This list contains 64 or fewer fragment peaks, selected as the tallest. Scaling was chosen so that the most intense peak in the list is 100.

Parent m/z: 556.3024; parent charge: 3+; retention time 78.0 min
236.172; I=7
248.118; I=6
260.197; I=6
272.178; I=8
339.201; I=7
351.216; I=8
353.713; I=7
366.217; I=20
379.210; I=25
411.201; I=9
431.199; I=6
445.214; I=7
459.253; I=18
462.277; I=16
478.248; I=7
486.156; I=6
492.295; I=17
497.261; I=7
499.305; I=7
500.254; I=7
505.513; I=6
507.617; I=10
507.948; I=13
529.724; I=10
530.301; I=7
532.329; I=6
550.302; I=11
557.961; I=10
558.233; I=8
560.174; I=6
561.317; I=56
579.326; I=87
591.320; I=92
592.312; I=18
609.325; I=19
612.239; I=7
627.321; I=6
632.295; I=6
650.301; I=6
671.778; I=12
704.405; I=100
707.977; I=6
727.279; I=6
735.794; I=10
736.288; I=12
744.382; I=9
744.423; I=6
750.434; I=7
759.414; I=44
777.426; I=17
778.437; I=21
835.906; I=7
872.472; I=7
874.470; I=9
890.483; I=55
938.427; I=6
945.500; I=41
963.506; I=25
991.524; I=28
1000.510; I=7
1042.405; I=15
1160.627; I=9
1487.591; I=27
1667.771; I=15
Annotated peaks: {"248.118": "b3-H2O", "260.197": "y2", "351.216": "a4", "379.210": "b4", "445.214": "internal IEAM", "462.277": "y4", "492.295": "b5", "500.254": "internal WIEA", "550.302": "prec-H2O³⁺", "561.317": "b6-H2O", "579.326": "b6", "591.320": "y5", "704.405": "y6", "759.414": "b8-H2O", "777.426": "b8", "872.472": "y7-H2O", "890.483": "y7", "945.500": "b9-H2O", "963.506": "b9", "991.524": "y8"}
Peptide: GAHILSPTWIEAMIK
Estimated probability: 99%
Mods: none | Chemical formula: C77H123N19O20S | Precursor mass error: -3.5 ppm | Matched intensity: 60% | Order not fixed by the main ion series: G1-I4, A12-M13, I14-K15

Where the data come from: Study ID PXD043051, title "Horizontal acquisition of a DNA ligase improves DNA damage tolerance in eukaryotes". The sample comes from Adineta vaga. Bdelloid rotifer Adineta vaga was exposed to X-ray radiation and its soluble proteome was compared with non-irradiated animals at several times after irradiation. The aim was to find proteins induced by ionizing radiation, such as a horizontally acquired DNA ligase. Experimental condition: material: whole animal soluble protein extract. Digested with trypsin. Instrument: timsTOF Pro.